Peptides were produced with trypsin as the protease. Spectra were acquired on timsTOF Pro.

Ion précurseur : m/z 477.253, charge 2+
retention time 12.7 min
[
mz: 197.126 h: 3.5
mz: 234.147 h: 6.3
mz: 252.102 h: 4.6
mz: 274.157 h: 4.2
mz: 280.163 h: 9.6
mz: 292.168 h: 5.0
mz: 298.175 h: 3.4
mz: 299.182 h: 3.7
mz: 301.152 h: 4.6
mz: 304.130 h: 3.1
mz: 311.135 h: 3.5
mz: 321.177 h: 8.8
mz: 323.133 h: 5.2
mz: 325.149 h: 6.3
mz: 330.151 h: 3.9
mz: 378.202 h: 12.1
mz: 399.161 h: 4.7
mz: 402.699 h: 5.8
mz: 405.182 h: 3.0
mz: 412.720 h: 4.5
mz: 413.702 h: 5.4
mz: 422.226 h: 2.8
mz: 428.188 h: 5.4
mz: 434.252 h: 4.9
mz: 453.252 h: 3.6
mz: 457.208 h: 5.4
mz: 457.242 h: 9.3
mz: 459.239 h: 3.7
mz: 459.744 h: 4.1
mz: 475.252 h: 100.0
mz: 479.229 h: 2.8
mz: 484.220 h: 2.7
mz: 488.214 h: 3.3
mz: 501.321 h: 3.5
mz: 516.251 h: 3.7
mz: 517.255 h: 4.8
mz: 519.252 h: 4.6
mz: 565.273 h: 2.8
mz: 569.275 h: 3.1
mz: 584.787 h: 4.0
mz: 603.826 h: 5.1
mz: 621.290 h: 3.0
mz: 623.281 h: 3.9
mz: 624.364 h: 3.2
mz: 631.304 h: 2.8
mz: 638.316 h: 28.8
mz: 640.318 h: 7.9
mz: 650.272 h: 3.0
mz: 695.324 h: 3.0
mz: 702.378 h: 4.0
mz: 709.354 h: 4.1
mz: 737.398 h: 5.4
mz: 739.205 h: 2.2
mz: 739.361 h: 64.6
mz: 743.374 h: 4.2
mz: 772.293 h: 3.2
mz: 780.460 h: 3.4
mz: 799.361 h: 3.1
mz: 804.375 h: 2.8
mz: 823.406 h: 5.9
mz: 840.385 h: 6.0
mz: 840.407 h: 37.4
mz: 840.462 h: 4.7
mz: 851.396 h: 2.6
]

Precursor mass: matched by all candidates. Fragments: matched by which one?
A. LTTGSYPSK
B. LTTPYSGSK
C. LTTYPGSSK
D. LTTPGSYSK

C, peptide LTTYPGSSK. Matching the b and y ions to the spectrum gives 4 for A, 5 for B, 7 for C and 4 for D.

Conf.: 0.99
Identified fragments: b2-18 (197.126), y2 (234.147), b3-18 (298.175), y3 (321.177), y4 (378.202), y5-18 (457.242), y5 (475.252), y6-17 (621.290), y6 (638.316), y7 (739.361), y8 (840.407)